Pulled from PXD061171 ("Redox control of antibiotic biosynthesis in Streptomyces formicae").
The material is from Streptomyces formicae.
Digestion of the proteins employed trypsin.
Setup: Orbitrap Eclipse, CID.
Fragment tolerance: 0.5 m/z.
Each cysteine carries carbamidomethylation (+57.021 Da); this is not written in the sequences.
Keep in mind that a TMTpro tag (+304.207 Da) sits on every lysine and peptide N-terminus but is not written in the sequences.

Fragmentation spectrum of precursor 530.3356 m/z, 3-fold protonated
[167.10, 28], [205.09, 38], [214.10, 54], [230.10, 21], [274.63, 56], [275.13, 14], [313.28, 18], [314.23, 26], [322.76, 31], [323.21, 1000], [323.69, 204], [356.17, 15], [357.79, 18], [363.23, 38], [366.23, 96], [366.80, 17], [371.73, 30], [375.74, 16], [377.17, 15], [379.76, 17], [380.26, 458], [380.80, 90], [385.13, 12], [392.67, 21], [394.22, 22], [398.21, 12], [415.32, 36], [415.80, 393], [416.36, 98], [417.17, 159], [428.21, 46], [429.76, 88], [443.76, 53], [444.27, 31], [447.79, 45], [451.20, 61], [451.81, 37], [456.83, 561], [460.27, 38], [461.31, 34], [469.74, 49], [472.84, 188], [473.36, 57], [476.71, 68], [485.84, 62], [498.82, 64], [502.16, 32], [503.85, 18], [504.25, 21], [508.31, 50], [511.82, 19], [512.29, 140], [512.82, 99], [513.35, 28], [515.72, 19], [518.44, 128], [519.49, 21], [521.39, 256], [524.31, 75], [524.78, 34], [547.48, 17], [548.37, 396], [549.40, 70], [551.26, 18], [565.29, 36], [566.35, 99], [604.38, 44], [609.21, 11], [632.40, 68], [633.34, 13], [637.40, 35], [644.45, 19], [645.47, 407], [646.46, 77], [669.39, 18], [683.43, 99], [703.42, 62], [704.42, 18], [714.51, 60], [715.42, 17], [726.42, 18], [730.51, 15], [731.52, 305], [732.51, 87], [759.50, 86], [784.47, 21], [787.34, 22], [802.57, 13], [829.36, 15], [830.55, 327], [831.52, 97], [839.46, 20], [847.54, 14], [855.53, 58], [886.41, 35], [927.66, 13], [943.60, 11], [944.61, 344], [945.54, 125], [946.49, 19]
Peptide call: LDVVVNPPK
Confidence: secure, 99%
Could also be: none found
Modifications: only the fixed ones; Calculated mass: 1587.9845 Da; Share of listed intensity explained: 58%; Bond coverage: 5 of 8; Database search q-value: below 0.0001; Observed mass: 1587.985 Da
Peak labels:
323.21	y3^2
366.23	b4^2
380.26	y4^2
415.80	b5^2
429.76	y5^2
472.84	b6^2
512.29	b7-H2O^2
521.39	b7^2
548.37	y2
549.40	y2 isotope
632.40	b3
633.34	b3 isotope
645.47	y3
646.46	y3 isotope
731.52	b4
732.51	b4 isotope
759.50	y4
830.55	b5
831.52	b5 isotope
944.61	b6
945.54	b6 isotope